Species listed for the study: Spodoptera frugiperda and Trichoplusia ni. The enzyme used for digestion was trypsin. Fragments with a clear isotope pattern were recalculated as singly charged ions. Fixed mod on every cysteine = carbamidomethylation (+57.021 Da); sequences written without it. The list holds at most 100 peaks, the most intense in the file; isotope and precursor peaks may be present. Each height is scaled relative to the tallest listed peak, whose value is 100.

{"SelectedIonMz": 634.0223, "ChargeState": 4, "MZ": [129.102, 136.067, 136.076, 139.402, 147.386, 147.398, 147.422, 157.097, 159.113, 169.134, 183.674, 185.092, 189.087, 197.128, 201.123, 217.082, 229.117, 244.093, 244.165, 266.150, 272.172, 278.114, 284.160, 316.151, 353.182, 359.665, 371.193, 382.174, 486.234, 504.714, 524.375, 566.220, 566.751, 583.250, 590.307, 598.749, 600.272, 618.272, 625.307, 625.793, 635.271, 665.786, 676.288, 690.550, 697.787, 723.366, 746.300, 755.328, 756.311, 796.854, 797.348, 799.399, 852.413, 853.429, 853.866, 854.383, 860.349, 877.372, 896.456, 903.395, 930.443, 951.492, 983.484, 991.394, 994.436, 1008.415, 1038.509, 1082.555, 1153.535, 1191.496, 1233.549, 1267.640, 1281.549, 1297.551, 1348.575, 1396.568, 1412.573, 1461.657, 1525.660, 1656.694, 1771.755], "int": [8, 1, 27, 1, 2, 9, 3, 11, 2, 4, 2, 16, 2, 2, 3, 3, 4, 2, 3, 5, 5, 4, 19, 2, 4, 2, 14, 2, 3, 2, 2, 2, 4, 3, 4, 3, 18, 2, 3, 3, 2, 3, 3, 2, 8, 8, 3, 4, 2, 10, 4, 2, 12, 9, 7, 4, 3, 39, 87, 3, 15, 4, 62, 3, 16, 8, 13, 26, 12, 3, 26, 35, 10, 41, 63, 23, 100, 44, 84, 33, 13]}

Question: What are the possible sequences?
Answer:
* NKGDANYNMLDTSDVCCM[+15.9949]RPR - near certain

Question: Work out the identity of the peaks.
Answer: y2 (272.172) | y7 (994.436) | y9^2 (598.749) | y10 (1297.551) | y11 (1412.573) | y12 (1525.660) | y13 (1656.694) | b5 (486.234) | b6 (600.272) | b7^2 (382.174) | b8 (877.372) | b9 (1008.415) | b9^2 (504.714) | y5-17^2 (359.665) | y7-64 (930.443) | y9-64^2 (566.751) | y10-64 (1233.549) | y11-64 (1348.575) | y11-18^2 (697.787) | y12-64 (1461.657) | b6-17 (583.250) | b7-17 (746.300) | b8-17 (860.349) | b9-17 (991.394) | int(GDA) (244.093) | imm. Y (136.076)

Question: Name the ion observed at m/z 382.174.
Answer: That's b7^2 at m/z 382.174, in other words the first 7 residues (NKGDANY), charge 2+.

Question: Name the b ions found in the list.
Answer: b5, b6, b7, b8 and b9.

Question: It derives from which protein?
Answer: Pyrimidodiazepine synthase-like (LOC113501099, A0A7E5WB72, Trichoplusia ni), residues 230 to 250.